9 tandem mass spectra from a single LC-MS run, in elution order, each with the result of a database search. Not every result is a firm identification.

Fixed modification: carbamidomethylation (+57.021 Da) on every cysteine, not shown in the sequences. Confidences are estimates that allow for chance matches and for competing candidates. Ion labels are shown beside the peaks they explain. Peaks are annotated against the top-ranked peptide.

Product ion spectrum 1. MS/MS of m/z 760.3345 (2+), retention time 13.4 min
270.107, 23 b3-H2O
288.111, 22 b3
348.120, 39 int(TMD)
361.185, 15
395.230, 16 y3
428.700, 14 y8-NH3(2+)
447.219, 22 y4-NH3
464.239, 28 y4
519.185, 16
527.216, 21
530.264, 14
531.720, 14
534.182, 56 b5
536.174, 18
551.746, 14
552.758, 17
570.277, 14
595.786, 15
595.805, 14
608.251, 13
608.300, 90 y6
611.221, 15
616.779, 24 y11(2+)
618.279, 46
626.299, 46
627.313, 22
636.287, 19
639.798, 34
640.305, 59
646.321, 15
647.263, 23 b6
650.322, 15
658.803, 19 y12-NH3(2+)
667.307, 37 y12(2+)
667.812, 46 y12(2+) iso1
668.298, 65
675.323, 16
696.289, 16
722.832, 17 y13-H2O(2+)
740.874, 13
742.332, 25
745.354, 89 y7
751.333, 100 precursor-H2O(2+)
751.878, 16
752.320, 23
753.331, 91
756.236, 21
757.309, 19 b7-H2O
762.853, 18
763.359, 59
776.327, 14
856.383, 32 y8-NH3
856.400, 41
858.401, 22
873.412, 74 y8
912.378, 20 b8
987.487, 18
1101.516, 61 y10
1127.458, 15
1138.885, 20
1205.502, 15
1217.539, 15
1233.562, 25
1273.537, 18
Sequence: GETMDLQHGSS[-18.0106]FTK (tentative, 40%); GETMDLQHGSSFT[-18.0106]K (doubtful, 30%); GETMDLQHGS[-18.0106]SFTK (doubtful, 15%)
These differ only in where the modification sits.

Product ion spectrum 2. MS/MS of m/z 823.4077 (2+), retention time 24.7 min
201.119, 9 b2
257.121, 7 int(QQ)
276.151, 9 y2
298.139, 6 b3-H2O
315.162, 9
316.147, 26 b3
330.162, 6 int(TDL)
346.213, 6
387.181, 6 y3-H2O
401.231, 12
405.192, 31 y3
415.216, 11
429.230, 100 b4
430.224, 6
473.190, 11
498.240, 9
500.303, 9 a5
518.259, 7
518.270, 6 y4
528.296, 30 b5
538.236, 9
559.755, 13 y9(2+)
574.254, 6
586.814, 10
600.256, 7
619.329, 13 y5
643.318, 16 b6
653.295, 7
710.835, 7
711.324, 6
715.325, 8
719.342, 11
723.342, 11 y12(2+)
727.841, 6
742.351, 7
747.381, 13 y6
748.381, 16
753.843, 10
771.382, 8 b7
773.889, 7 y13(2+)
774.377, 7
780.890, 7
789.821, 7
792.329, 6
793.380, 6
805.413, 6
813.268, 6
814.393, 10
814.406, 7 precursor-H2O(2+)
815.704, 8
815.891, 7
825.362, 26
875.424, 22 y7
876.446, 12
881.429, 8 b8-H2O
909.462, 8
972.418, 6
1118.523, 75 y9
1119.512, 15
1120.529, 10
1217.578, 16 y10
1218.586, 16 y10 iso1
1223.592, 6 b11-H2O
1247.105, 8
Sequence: VTDLVN[+0.9840]QQQTLEEK (leaning, 70%); VTDLVNQ[+0.9840]QQTLEEK (doubtful, 25%)
These differ only in where the modification sits.

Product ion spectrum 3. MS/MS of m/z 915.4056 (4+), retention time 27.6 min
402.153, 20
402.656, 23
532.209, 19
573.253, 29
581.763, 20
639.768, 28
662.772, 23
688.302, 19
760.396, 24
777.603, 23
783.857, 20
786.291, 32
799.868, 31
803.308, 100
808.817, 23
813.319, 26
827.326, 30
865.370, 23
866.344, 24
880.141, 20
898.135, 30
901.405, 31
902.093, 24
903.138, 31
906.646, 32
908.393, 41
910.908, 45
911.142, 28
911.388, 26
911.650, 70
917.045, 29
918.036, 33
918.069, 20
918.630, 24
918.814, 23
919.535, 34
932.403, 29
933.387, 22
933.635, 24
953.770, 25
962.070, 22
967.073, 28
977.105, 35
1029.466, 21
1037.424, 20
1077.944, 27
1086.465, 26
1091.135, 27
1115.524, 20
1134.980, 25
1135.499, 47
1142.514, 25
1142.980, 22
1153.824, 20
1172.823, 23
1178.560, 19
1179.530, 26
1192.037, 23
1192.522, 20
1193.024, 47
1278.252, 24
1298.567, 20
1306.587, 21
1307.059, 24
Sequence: no reliable match

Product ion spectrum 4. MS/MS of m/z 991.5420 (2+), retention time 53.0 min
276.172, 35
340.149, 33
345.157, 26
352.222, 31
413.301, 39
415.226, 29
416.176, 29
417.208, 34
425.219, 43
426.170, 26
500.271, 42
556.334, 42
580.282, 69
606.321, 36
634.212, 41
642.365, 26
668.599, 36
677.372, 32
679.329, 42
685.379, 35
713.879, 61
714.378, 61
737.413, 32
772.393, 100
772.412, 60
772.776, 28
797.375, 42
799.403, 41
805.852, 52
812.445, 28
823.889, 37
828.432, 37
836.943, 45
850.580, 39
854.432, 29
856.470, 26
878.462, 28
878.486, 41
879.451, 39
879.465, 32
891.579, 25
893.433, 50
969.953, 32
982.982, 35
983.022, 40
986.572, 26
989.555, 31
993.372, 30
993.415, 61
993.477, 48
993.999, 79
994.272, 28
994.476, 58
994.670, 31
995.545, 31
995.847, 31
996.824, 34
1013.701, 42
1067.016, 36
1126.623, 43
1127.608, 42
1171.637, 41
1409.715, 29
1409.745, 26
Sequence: no confident match

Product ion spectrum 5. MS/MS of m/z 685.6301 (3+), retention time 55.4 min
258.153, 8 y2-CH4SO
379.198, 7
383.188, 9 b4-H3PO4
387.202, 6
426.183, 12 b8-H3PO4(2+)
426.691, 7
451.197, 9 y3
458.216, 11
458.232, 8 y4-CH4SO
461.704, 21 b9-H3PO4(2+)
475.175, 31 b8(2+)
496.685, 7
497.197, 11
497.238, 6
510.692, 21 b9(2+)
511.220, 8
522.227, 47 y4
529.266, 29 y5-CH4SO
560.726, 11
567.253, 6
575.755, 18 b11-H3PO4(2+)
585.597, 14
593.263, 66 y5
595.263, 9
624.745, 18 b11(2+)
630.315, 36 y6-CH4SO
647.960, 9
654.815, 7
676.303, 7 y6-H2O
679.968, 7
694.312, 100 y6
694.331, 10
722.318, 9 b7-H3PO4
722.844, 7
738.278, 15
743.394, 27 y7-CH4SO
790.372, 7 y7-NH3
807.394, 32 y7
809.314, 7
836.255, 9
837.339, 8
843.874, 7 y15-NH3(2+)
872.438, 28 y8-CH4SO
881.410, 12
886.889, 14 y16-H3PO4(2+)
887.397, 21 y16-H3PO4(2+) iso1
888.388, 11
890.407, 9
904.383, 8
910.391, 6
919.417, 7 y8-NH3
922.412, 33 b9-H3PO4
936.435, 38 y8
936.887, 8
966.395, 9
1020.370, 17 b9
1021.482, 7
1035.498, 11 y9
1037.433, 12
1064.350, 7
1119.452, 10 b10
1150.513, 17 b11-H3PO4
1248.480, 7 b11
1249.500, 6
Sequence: IAS[+79.9663]EMAHEAVELTAAEM[+15.9949]R (fairly confident, 95%)
Chemical formula: C81H136N23O33PS2

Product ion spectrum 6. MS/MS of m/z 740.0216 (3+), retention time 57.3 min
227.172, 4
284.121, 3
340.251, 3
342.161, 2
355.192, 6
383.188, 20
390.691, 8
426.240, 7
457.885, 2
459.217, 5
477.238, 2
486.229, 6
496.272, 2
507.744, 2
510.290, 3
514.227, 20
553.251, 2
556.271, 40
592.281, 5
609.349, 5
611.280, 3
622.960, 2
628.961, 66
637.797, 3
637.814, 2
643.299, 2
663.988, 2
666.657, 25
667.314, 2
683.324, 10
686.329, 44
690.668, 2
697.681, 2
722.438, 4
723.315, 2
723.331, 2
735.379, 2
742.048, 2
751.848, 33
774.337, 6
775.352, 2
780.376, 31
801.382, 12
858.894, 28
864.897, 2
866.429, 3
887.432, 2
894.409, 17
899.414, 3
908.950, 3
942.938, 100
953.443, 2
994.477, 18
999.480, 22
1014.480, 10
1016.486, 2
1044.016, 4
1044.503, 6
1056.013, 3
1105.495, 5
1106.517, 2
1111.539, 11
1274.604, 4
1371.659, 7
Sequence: no reliable match

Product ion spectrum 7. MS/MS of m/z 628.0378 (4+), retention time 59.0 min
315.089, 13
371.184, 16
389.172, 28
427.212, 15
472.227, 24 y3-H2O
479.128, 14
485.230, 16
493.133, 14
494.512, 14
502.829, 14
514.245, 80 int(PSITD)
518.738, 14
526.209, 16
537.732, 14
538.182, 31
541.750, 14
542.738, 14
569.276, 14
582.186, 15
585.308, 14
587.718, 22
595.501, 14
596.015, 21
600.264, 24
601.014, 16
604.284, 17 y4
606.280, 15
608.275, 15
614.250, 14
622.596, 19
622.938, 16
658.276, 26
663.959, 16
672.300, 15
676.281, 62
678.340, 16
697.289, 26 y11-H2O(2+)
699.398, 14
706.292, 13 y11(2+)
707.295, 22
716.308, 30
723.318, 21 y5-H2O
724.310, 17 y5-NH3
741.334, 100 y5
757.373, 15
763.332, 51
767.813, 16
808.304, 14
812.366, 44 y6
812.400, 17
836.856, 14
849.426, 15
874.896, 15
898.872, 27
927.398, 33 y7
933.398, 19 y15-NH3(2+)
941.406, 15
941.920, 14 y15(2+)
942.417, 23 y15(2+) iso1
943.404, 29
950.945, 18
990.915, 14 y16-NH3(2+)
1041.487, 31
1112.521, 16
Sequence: IPSITDPNFIN[-17.0265]NCLDAHNEWR (doubtful, 20%); IPSITDPNFINN[-17.0265]CLDAHNEWR (doubtful, 20%)
These differ only in where the modification sits.

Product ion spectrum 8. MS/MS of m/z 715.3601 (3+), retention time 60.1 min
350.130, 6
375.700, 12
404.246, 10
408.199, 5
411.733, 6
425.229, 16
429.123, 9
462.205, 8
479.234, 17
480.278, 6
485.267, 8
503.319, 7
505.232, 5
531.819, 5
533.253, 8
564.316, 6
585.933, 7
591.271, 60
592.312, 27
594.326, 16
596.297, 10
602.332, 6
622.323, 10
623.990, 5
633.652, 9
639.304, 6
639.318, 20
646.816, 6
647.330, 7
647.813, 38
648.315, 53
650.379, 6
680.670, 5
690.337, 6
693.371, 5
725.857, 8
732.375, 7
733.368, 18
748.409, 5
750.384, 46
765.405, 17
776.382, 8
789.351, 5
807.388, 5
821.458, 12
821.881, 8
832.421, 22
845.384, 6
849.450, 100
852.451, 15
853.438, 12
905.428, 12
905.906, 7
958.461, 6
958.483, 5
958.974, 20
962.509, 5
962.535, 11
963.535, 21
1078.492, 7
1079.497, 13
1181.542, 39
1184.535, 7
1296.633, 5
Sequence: no reliable match

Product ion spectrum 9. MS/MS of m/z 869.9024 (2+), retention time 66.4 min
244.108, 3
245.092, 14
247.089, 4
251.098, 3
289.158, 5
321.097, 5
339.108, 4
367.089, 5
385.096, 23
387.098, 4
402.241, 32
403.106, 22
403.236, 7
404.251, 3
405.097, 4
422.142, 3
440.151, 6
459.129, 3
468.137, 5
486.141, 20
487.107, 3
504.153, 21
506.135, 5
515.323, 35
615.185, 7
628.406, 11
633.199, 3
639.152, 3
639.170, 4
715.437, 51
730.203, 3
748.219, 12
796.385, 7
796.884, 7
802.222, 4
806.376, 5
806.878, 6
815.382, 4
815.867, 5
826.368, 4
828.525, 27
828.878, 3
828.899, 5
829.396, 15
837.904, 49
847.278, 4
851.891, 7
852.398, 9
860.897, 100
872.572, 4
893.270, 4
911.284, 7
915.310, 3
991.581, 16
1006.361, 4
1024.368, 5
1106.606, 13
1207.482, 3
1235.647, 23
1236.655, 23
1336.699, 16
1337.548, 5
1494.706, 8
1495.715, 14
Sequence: no reliable match

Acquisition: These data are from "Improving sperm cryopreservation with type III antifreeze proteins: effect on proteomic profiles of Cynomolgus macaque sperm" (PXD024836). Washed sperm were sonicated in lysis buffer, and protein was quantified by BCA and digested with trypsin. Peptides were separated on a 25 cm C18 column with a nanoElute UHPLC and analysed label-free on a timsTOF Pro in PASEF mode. Experimental condition: organism: Macaca fascicularis; material: sperm. The digesting enzyme was trypsin. Spectrometer: timsTOF Pro.